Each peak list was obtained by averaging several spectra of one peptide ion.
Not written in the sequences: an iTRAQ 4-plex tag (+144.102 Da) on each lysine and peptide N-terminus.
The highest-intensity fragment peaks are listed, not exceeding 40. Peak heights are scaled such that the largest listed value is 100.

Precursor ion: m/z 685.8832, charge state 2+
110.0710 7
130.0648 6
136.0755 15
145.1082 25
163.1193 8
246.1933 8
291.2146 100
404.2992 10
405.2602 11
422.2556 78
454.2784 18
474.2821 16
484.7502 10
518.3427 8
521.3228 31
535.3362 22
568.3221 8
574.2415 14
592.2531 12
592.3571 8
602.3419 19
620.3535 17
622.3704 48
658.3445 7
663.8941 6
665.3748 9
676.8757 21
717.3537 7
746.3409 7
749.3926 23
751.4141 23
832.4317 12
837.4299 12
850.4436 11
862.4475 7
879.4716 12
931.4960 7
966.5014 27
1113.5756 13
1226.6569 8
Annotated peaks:
- 291.2146: y1
- 422.2556: y2
- 521.3228: y3
- 622.3704: y4
- 751.4141: y5
- 879.4716: y6
- 966.5014: y7
- 1113.5756: y8
- 405.2602: b2
- 620.3535: b4
- 749.3926: b5
- 850.4436: b6
- 862.4475: y6-NH3
- 474.2821: b3-H2O
- 602.3419: b4-H2O
- 832.4317: b6-H2O
- 931.4960: b7-H2O
- 592.3571: a4
- 676.8757: precursor-H2O^2
- 145.1082: cleaved tag
Peptide call: LFSQETVMK
Conf.: confident
Modified residues: only the fixed ones | Formula: C56[13C]6H103N13[15N]2O17S | Backbone bonds with an ion: 8 of 8

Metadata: Source organism: Plasmodium falciparum. The experiment used HCD for fragmentation.